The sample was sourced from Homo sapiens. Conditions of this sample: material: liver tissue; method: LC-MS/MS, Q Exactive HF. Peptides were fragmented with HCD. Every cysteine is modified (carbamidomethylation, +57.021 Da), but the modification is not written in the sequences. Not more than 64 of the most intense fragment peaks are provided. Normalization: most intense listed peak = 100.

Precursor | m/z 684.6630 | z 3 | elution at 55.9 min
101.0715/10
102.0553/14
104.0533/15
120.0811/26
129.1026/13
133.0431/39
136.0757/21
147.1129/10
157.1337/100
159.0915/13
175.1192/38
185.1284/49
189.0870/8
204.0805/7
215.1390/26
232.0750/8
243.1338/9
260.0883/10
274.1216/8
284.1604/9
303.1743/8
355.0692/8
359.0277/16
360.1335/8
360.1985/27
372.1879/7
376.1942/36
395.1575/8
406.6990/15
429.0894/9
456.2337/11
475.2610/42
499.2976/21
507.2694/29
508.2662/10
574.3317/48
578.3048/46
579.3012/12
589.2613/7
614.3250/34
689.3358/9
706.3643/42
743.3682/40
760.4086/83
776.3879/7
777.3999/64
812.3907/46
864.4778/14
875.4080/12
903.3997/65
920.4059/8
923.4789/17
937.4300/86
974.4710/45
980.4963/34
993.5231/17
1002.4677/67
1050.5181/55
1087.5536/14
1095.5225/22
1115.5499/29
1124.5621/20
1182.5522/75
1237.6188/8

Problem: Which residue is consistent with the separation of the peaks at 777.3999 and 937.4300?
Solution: Taking the difference yields 160.0301, in agreement with cysteine (C) with carbamidomethylation, residue mass 160.0306.

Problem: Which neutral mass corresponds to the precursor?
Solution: It comes to 2050.967 Da, via (m/z − 1.00728) × 3.

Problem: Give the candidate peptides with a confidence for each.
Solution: RGVSVDECVLCAQAFGQR
Assignment confidence: 0.99

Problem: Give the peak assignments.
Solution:
  937.4300 y8
  1002.4677 b9
  903.3997 b8
  777.3999 y7
  1050.5181 y9
  578.3048 y5
  974.4710 a9
  706.3643 y6
  743.3682 b7
  133.0431 imm C(cam)
  175.1192 y1
  614.3250 b6
  507.2694 y4
  1115.5499 b10
  360.1985 y3
  120.0811 imm F
  499.2976 b5
  102.0553 imm E
  1087.5536 a10
  875.4080 b16++
  101.0715 imm Q
  689.3358 y6-NH3
  274.1216 internal LC
  303.1743 y2
  232.0750 internal CA
  360.1335 internal CAQ
  920.4059 y8-NH3
  204.0805 internal CA-CO
  372.1879 b7++

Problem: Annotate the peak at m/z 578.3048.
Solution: Ion y5 is the peak at m/z 578.3048: the last 5 residues (AFGQR), charge 1+.

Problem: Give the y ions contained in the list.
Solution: y1, y2, y3, y4, y5, y6, y7, y8 and y9.

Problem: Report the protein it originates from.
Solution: Formimidoyltransferase-cyclodeaminase (FTCD, O95954), residues 97 to 114.